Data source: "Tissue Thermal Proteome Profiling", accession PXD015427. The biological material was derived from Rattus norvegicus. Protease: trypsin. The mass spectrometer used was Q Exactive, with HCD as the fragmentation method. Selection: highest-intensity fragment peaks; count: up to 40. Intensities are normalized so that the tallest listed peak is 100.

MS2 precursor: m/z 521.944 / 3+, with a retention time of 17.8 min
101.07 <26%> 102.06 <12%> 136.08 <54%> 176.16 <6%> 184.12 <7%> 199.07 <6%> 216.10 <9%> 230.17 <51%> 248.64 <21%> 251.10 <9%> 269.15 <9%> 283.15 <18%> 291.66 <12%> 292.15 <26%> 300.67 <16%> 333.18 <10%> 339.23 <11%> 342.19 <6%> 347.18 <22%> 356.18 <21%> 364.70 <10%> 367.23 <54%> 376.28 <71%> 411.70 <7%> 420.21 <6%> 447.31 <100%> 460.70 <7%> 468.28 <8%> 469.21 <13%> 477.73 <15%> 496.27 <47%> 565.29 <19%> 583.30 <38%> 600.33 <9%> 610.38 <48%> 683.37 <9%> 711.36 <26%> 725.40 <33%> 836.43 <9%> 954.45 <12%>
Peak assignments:
376.28	y(1)
447.31	y(2)
610.38	y(3)
725.40	y(4)
367.23	b(1)
184.12	b(1)++
496.27	b(2)
248.64	b(2)++
583.30	b(3)
292.15	b(3)++
711.36	b(4)
356.18	b(4)++
420.21	b(5)++
954.45	b(6)
477.73	b(6)++
836.43	y(5)-NH3
565.29	b(3)-H2O
283.15	b(3)-H2O++
347.18	b(4)-H2O++
411.70	b(5)-NH3++
469.21	b(6)-NH3++
339.23	a(1)
468.28	a(2)
683.37	a(4)
216.10	int. SQ
101.07	immonium Q
102.06	immonium E
136.08	immonium Y
230.17	tag ion
Sequence: [TMT6plex]-HESQQDYAK[TMT6plex] (secure, 99%)
Modified residues: a TMT 6/10/11-plex tag on the N-terminus and a TMT 6/10/11-plex tag on K9; Molecular formula: C62[13C]8H108N16[15N]2O22; Explained intensity: 89%; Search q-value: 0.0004; Protein match: Src substrate cortactin (Cttn, D3ZGE6)